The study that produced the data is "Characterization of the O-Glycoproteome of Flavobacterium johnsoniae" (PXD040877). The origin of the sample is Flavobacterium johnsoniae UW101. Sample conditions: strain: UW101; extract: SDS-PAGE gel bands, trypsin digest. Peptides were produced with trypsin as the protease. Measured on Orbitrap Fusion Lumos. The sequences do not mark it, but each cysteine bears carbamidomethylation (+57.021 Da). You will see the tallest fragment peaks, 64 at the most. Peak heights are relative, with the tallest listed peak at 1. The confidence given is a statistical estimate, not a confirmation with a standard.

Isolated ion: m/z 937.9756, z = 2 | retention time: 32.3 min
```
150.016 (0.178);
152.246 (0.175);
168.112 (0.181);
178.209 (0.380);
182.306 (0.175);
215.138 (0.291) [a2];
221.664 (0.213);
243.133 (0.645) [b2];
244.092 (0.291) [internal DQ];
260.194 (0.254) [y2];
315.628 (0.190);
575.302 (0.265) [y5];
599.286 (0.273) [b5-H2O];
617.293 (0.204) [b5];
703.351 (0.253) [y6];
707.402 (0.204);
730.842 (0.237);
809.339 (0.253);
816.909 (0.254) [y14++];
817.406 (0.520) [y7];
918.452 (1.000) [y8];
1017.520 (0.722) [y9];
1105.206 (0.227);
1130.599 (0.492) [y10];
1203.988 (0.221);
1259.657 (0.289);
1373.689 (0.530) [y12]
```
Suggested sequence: ELMKDQLVTNQDEALK
Confidence in the match: 0.99
Other contenders: none
PTMs: none
Calculated mass: 1873.9455 Da
Mass error: -4.7 ppm
Bond coverage: 10 of 15
From protein: TonB-dependent siderophore receptor (Fjoh_4221, A5FC34)
Position in protein: 150-165
Taxon: Flavobacterium johnsoniae
Neutral mass: 1873.937 Da
Order not fixed by the main ion series: E1-L2, M3-K4, D12-A14, L15-K16